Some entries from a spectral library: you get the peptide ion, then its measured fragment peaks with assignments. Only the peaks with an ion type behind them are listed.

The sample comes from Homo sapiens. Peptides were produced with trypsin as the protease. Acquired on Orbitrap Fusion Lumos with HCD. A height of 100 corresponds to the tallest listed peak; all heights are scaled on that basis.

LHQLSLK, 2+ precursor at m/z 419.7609
110.071	30	imm(H)
129.102	38	y1-H2O
130.086	29	y1-NH3
147.113	42	y1
173.129	3	int LS-CO
201.124	3	int LS
214.155	4	int QL-CO
223.155	22	a2
242.150	8	int QL
251.150	66	b2
260.197	11	y2
266.125	14	int HQ
311.172	8	int QLS-H2O
329.183	6	int QLS
347.229	17	y3
354.214	3	y6-H2O++
361.199	6	b3-H2O
363.219	100	y6++
379.209	23	b3
442.266	3	int QLSL
460.313	15	y4
466.241	9	int HQLS
492.293	5	b4
551.331	4	a5
561.315	16	b5-H2O
570.361	15	y5-H2O
571.347	23	y5-NH3
579.325	12	b5
588.372	35	y5
674.399	3	b6-H2O
725.430	14	y6
Chance of being right: 99%